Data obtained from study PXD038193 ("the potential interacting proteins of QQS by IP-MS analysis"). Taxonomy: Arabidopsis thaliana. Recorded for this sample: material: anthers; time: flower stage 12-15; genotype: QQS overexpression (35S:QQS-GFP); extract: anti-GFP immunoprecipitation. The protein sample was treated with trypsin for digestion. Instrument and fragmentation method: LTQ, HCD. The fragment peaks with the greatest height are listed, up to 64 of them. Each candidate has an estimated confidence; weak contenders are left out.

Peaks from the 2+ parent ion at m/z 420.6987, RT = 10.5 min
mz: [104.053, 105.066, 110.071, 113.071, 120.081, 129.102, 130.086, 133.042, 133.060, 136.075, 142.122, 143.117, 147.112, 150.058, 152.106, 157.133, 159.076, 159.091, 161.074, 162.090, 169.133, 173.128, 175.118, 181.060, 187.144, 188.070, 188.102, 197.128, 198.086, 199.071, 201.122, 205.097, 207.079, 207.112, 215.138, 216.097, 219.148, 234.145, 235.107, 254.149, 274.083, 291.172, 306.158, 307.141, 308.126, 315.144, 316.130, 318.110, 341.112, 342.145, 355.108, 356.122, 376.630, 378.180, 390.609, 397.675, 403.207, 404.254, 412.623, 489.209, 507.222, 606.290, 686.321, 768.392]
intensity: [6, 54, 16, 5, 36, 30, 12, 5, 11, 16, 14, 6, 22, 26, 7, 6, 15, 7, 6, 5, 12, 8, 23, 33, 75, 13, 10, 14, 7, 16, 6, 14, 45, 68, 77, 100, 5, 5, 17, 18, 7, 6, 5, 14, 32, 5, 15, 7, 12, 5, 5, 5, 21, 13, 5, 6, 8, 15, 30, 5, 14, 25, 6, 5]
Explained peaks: 147.11 = y1, 307.14 = y2, 378.18 = y3, 507.22 = y4, 606.29 = y5, 235.11 = b2, 129.10 = y1-H2O, 130.09 = y1-NH3, 489.21 = y4-H2O, 207.11 = a2, 120.08 = F immonium, 133.04 = C(cam) immonium
Plausible peptides:
1. SFVEAC[Carbamidomethyl]K - confident
Modifications: carbamidomethylation on C6
Calculated mass: 839.3847 Da
Mass error: -2.2 ppm
Share of listed intensity explained: 23%
Backbone bonds with an ion: 5 of 6
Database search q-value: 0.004
Observed mass: 839.383 Da
Residues whose order the peaks leave open: S1-F2